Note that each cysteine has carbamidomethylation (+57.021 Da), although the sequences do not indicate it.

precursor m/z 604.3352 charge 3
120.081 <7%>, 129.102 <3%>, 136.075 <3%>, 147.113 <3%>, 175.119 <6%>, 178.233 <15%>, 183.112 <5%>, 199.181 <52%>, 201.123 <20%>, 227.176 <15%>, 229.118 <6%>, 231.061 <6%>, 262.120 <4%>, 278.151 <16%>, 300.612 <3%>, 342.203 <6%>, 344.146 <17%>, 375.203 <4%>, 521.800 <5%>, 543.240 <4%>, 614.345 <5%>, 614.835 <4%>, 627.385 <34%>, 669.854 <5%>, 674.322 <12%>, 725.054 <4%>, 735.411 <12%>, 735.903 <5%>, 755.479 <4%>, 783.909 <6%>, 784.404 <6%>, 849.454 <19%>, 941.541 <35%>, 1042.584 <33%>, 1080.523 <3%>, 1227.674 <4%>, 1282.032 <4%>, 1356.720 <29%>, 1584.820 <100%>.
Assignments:
- 175.119: y1 +R
- 627.385: y5
- 755.479: y6 +K
- 941.541: y8 +GE
- 1042.584: y9 +T
- 521.800: y9²⁺
- 1227.674: y11 +NA
- 614.345: y11²⁺
- 1356.720: y12 +E
- 735.411: y13²⁺ +I
- 1584.820: y14 +D
- 849.454: y15²⁺ +L
- 227.176: b2 +LL
- 342.203: b3 +D
- 669.854: y12-H2O²⁺
- 783.909: y14-H2O²⁺
- 784.404: y14-NH3²⁺
- 199.181: a2
- 201.123: LD-CO internal
- 229.118: LD internal
Putative peptide: LLDIENATGEKPEIIR (0.99)
Chemical formula: C79H135N21O27 | Calculated mass: 1809.9836 Da | Error: +0.1 ppm | Matched intensity: 77% | Cleavages seen: 10 of 15 | Observed mass: 1809.984 Da | Order taken from the database: N6-A7, G9-E10, P12-I15

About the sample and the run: The study's record names Spodoptera frugiperda and Trichoplusia ni. Conditions of this sample: strain: High Five; material: cells; extract: tryptic peptides, high pH reversed-phase prefractionated; method: MaxQuant Andromeda peak list, HCD FTMS. Protease for the digest: trypsin. Fragment m/z values are singly charged equivalents where a charge could be assigned, and as recorded otherwise.